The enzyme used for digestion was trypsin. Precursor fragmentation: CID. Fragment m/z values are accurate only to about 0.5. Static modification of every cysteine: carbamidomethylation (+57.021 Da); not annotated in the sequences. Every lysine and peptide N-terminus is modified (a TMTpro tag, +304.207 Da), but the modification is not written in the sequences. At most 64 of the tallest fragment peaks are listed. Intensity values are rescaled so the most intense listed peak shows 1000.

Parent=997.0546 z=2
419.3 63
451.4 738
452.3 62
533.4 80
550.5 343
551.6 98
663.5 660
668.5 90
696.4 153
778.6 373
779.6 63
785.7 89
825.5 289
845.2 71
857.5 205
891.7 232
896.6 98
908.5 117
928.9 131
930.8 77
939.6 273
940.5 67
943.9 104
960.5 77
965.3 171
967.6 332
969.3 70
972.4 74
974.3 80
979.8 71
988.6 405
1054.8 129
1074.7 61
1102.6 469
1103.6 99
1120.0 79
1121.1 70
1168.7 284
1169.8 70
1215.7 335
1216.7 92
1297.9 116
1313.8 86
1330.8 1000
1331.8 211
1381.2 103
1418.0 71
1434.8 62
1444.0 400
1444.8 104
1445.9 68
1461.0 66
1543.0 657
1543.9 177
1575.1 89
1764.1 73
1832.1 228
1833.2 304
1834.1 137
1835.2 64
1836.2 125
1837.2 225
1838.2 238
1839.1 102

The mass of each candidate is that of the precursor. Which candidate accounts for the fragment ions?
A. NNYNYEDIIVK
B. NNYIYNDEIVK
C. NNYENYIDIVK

NNYENYIDIVK, listed as C. Matched fragment ions of the b and y series: 14 for A, 13 for B and 20 for C.

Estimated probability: 99%
Labelled peaks:
451.4	y1
550.5	y2
663.5	y3
778.6	y4
891.7	y5
1054.8	y6
1168.7	y7
1297.9	y8
1461.0	y9
1575.1	y10
419.3	b1
533.4	b2
696.4	b3
825.5	b4
939.6	b5
1102.6	b6
1215.7	b7
1330.8	b8
1444.0	b9
1543.0	b10
1313.8	b8-NH3
668.5	a3
1074.7	a6
452.3	y1 13C
551.6	y2 13C
779.6	y4 13C
940.5	b5 13C
1103.6	b6 13C
1169.8	y7 13C
1216.7	b7 13C
1331.8	b8 13C
1444.8	b9 13C
1543.9	b10 13C